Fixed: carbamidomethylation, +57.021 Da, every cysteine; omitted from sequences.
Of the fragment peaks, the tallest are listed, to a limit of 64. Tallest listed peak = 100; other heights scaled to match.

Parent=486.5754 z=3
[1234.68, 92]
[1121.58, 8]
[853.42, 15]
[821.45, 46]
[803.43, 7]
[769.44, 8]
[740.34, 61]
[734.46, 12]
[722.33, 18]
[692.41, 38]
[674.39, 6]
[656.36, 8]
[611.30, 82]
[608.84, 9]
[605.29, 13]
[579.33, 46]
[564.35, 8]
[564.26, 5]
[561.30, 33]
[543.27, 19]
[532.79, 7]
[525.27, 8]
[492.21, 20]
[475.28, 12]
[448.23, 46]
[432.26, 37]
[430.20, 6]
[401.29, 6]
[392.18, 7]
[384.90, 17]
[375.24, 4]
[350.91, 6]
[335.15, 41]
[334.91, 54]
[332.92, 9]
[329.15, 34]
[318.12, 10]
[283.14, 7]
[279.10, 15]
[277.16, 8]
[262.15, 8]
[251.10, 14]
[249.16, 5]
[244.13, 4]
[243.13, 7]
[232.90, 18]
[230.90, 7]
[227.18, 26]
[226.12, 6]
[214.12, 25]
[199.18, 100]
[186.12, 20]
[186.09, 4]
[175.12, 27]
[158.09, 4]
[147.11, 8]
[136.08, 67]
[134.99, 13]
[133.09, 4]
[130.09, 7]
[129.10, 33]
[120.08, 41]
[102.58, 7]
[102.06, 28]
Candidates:
#1 NVDYLLEYLCR (confident, 99%)
Mods: only the fixed ones
Explained intensity: 38%
Bonds covered: 9 of 10
Protein match: protein-synthesizing GTPase (Tb11.01.4830, Q382L1)
Residues: 238-248
Organism: Trypanosoma brucei
Fragment matches: 102.06: immonium E | 136.08: immonium Y | 158.09: y(1)-17 | 175.12: y(1) | 186.12: a(2) | 214.12: b(2) | 318.12: y(2)-17 | 329.15: b(3) | 335.15: y(2) | 392.18: internal DYL | 448.23: y(3) | 492.21: b(4) | 605.29: b(5) | 611.30: y(4) | 722.33: y(5)-18 | 740.34: y(5) | 853.42: y(6)

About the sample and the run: The sample originates from Trypanosoma brucei. Conditions of this sample: material: cells; time: bloodstream form. Protease: trypsin. For these measurements the instrument was Q Exactive. Note that fragments of known charge are reported as if singly charged.